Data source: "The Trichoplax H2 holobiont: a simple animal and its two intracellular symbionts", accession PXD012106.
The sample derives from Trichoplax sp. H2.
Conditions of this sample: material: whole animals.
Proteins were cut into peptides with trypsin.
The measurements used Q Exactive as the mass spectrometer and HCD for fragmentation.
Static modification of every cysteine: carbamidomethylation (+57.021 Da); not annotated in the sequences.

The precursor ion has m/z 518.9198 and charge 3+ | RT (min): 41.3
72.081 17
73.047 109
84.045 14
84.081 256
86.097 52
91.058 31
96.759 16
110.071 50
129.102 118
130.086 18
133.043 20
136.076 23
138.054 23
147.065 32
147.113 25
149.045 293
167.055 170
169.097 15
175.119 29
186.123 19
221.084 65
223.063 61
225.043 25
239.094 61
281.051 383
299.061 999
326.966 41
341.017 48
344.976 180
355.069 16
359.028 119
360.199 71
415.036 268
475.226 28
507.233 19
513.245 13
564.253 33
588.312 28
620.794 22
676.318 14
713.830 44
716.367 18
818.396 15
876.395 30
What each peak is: y1 = 175.119 | y3 = 360.199 | y4 = 475.226 | y5 = 588.312 | y6 = 716.367 | y7 = 876.395 | y8^2 = 507.233 | y10^2 = 564.253 | y11^2 = 620.794 | y13^2 = 713.830 | b2 = 186.123 | y12-18^2 = 676.318 | b2-17 = 169.097 | prec-17^3 = 513.245 | imm(E-18) = 84.045 | imm(K-17) = 84.081 | imm(L/I) = 86.097 | imm(H) = 110.071 | imm(C(cam)) = 133.043
Candidates:
#1 KGEIGGHCQLDGQR, probable, 90%
PTMs: only the fixed ones
Chemical formula: C62H103N23O22S
Calculated monoisotopic mass: 1553.7369 Da
Precursor error: +0.4 ppm
Backbone bonds with an ion: 11 of 13
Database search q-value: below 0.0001
Protein match: EGF domain-specific O-linked N-acetylglucosamine transferase (TRIADDRAFT_32818, B3SBL4)